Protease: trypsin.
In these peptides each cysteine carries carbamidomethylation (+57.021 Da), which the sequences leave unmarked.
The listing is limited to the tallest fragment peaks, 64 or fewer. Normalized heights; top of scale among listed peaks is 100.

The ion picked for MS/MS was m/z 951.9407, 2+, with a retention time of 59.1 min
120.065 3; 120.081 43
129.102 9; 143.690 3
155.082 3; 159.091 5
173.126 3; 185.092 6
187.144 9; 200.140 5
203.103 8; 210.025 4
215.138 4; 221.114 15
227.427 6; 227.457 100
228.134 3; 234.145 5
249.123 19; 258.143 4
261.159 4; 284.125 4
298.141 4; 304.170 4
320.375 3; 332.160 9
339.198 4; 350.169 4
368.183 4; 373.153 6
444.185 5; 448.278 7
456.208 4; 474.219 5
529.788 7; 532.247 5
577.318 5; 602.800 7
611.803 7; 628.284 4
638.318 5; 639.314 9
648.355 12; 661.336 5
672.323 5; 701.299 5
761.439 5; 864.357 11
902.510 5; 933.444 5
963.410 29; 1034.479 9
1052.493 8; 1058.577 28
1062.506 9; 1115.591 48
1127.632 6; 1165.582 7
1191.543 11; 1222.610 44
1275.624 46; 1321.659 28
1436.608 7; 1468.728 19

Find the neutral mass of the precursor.
From (m/z − 1.00728) × 2 we get 1901.867 Da.

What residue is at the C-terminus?
Residue: threonine (T).

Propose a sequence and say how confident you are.
* WGEAGAEYVVESTGVFTT: 0.99

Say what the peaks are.
y1 120.065; Imm-F 120.081; Imm-W 159.091; y2-H2O 203.103; y2 221.114; y3-H2O 350.169; y3 368.183; b3 373.153; b4 444.185; b7 701.299; b8 864.357; b9 963.410; b10 1062.506; b11 1191.543; b14 1436.608

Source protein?
Glyceraldehyde-3-phosphate dehydrogenase (Gapdh, P16858), residues 85 to 102; it is shared, with other genes numbering 2.